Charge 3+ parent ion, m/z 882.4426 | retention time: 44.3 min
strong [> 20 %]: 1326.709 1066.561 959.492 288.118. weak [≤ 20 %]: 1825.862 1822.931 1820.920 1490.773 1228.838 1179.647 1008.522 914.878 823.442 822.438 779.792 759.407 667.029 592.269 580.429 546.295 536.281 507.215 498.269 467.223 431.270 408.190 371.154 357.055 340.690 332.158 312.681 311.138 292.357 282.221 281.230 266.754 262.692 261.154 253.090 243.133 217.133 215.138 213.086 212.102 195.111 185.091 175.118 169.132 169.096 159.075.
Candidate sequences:
1) TGELETPPPAYYFLPFYIDQKR	0.99
Monoisotopic mass: 2644.3213 Da
Precursor mass error: -5.8 ppm
Matched intensity: 57%
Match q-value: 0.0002
Taxon: Flavobacterium johnsoniae
Neutral mass: 2644.306 Da
Order not shown by the fragments: T1-G2, L4-P7, P9-Y12, P15-F16, Y17-I18, Q20-K21
Ion assignments:
- 159.075: b2
- 169.096: int(PA)
- 175.118: y1
- 195.111: int(PP)
- 215.138: int(EL-28)
- 243.133: int(EL)
- 288.118: b3
- 311.138: int(YF)
- 332.158: int(PAY)
- 408.190: int(PFY)
- 431.270: y3
- 546.295: y4
- 592.269: int(PPAYY)
- 822.438: y6
- 959.492: y15^2
- 1066.561: y8
- 1179.647: y9
- 1326.709: y10
- 1820.920: y14

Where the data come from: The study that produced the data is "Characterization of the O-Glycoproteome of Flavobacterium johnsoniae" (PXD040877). The specimen is from Flavobacterium johnsoniae UW101. Sample conditions: strain: UW101; material: soluble fraction; extract: SDS-PAGE gel bands, trypsin digest. Peptides were produced with trypsin as the protease. Instrument used: Orbitrap Fusion Lumos.